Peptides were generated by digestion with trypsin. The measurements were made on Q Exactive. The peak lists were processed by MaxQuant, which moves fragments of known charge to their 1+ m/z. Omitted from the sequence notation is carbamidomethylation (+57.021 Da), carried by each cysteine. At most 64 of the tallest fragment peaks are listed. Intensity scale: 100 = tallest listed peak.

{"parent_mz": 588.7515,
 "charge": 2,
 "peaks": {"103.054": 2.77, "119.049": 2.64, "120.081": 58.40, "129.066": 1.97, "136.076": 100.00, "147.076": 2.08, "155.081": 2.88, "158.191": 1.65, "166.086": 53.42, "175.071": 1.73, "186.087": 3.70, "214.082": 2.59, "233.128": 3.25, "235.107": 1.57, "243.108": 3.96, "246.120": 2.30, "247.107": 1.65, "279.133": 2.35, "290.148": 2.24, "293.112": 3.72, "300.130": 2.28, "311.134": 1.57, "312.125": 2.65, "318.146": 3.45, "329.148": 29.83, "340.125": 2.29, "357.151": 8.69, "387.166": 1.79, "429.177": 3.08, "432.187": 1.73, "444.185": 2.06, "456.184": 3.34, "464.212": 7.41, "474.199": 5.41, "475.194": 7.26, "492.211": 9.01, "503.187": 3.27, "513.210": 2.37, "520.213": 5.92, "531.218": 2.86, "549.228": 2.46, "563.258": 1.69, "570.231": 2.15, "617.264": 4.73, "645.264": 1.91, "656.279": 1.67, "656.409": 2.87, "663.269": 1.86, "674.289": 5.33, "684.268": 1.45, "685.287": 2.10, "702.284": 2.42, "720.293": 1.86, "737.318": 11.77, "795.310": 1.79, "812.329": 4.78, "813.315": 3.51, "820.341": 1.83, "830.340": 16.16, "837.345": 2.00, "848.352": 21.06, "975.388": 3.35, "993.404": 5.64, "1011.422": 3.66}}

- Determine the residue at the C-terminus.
  The residue is phenylalanine (F).

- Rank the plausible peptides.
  {"SSGPYGGGGQYF": "very high"}

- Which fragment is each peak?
  immonium Y 136.076; immonium F 120.081; y1 166.086; b4 329.148; b10 848.352; b10-H2O 830.340; b5 492.211; a5 464.212; b11-H2O 993.404; b5-H2O 474.199; int. GGQ 243.108; int. GQ 186.087; b11 1011.422; int. GPY 318.146; int. GP 155.081; b6-H2O 531.218; b3-H2O 214.082; b6 549.228; b9-H2O 702.284; int. GGGQ 300.130; y7 685.287; a2 147.076; b8-H2O 645.264; b8 663.269; b9 720.293; b2 175.071; int. PYGGG 432.187; b4-H2O 311.134